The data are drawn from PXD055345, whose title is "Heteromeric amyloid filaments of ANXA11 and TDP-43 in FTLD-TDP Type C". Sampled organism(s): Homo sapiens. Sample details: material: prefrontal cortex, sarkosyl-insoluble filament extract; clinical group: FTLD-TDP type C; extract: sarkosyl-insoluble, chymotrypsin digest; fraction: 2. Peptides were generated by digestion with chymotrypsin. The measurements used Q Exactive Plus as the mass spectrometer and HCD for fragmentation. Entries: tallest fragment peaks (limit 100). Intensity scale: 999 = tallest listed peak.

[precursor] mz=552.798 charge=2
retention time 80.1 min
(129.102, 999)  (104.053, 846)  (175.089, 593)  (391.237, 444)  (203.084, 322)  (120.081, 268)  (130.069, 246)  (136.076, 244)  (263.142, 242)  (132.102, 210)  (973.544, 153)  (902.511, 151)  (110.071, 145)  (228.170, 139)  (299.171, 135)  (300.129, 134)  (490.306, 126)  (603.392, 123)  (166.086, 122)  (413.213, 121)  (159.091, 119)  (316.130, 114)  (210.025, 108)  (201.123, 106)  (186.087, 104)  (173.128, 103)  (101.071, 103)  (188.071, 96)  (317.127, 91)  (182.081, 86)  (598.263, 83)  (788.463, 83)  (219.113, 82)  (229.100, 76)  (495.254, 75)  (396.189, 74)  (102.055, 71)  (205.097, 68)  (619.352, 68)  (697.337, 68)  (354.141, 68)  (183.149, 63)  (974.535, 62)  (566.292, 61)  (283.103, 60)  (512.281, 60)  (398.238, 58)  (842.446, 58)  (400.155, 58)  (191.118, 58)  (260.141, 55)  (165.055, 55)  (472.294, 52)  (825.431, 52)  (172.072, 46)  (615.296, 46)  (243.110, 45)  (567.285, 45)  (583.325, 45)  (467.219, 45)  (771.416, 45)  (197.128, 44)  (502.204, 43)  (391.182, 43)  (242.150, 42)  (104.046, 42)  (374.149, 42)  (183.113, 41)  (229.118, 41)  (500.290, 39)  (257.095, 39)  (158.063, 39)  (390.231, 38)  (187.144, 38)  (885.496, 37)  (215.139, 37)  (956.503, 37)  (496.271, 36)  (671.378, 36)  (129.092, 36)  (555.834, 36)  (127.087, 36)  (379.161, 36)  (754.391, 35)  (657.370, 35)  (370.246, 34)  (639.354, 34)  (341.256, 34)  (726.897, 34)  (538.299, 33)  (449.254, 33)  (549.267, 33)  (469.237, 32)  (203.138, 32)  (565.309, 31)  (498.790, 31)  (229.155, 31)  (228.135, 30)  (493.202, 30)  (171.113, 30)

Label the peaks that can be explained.
101.071: imm Q
104.053: imm M
132.102: y_1
175.089: a_2
203.084: b_2
243.110: int(ANG)
263.142: y_2
299.171: int(GQL)
300.129: int(NGQ)
317.127: b_3
341.256: int(LVK)
374.149: b_4
391.237: y_3
398.238: int(GQLV)
413.213: b_8-17(2+)
472.294: y_4-18
490.306: y_4
502.204: b_5
598.263: b_6-17
603.392: y_5
615.296: b_6
697.337: b_7-17
788.463: y_7
825.431: b_8-17
842.446: b_8
885.496: y_8-17
902.511: y_8
973.544: y_9

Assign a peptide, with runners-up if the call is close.
MANGQLVKML
Confidence: 0.99
Close rivals: nothing close

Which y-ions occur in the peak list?
y1, y2, y3, y4, y5, y7, y8 and y9.

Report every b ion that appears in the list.
b2, b3, b4, b5, b6 and b8.

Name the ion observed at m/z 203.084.
m/z 203.084 corresponds to b_2, i.e. the first 2 residues (MA), charge 1+.

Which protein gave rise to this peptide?
Rab GDP dissociation inhibitor alpha (GDI1, P31150), residues 82 to 91; number of other genes with the same peptide: 1.